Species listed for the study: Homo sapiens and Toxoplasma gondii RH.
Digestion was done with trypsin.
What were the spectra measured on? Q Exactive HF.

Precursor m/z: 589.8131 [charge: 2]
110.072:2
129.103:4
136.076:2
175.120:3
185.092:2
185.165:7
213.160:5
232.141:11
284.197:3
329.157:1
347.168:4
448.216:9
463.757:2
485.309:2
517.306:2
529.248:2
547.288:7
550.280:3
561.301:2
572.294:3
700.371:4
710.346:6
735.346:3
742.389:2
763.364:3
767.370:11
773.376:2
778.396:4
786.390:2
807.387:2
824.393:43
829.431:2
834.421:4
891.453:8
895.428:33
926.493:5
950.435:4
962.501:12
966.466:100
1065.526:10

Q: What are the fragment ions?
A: 175.12: y1, 232.14: y2, 347.17: y3, 448.22: y4, 547.29: y5, 710.35: y6, 767.37: y7, 824.39: y8, 895.43: y9, 966.47: y10, 1065.53: y11, 213.16: b2, 284.20: b3, 329.16: y3-18, 185.17: a2, 136.08: imm. Y

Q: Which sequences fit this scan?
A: IVAAGGYVTN(+0.98)GR (almost certain, 98%)

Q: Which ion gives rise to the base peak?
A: m/z 966.466 = y10; the last 10 residues (AAGGYVTNGR), charge 1+.

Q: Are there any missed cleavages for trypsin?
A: Count: 0.

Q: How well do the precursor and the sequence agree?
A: Calc. m/z 589.8118, error +2.1 ppm.